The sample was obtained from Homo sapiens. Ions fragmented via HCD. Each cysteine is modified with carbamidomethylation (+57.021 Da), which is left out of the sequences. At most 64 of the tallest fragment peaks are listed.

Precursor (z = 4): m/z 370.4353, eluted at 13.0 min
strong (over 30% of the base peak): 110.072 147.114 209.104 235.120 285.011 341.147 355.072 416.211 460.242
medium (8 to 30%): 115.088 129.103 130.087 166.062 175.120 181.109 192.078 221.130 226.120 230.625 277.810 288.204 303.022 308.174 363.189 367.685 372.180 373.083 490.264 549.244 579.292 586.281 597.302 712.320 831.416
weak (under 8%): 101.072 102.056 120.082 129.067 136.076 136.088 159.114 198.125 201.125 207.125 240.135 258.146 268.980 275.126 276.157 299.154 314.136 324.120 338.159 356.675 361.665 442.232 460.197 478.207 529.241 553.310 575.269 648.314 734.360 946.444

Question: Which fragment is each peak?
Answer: 147.11 (y1 +K), 276.16 (y2 +E), 363.19 (y3 +S), 460.24 (y4 +P), 230.63 (y4²⁺), 597.30 (y5 +H), 299.15 (y5²⁺), 734.36 (y6 +H), 367.69 (y6²⁺), 831.42 (y7 +P), 416.21 (y7²⁺), 277.81 (y7³⁺), 946.44 (y8 +D), 586.28 (y10²⁺ +PQ), 308.17 (b3 +VAH), 648.31 (b6 +PQD), 129.10 (y1-H2O), 130.09 (y1-NH3), 258.15 (y2-H2O), 442.23 (y4-H2O), 579.29 (y5-H2O), 529.24 (y9-NH3²⁺), 314.14 (internal PSE), 341.15 (internal PQD), 372.18 (internal PHH), 478.21 (internal HPQD), 712.32 (internal PQDPHH), 101.07 (immonium Q), 102.06 (immonium E), 110.07 (immonium H)

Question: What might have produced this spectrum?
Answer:
  VAHPQDPHHPSEK (99%)

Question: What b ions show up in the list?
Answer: b3 and b6.

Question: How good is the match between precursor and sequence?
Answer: That is an error of +4.0 ppm, since the calculated m/z is 370.4338.

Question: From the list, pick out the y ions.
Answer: y1, y2, y3, y4, y5, y6, y7, y8 and y10.